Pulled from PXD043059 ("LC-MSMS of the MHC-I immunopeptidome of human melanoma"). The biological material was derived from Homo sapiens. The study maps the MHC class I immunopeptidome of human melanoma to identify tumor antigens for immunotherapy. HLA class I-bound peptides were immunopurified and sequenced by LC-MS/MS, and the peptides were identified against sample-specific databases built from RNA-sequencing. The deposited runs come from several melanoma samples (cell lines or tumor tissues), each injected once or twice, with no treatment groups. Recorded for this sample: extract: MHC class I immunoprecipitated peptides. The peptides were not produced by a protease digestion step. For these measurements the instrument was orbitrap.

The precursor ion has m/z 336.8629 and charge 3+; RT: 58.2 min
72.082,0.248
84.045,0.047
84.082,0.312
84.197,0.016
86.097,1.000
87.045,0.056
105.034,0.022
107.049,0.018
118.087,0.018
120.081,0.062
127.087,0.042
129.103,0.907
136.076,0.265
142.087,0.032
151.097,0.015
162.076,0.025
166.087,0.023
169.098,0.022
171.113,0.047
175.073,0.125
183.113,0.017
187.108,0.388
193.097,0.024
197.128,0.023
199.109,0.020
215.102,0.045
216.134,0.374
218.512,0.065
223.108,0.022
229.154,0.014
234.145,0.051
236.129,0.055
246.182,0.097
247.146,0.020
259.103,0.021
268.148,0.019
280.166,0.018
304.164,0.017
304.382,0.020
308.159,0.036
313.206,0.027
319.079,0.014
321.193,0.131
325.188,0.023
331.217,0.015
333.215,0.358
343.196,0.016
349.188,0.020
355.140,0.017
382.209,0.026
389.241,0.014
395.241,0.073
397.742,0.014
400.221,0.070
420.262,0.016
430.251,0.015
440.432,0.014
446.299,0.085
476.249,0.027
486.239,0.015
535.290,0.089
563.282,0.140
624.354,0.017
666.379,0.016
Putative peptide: DVKGYLSKV - 99%
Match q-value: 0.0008
Taxon: Homo sapiens
Neutral mass: 1007.567 Da
Annotation: 118.087 (y1) | 246.182 (y2) | 333.215 (y3) | 446.299 (y4) | 666.379 (y6) | 397.742 (y7++) | 215.102 (b2) | 343.196 (b3) | 400.221 (b4) | 563.282 (b5) | 382.209 (b7++) | 229.154 (y2-NH3) | 325.188 (b3-H2O) | 187.108 (a2) | 535.290 (a5) | 216.134 (SK internal) | 349.188 (KGY internal) | 72.082 (immonium V) | 84.082 (immonium K-NH3) | 86.097 (immonium L/I) | 136.076 (immonium Y)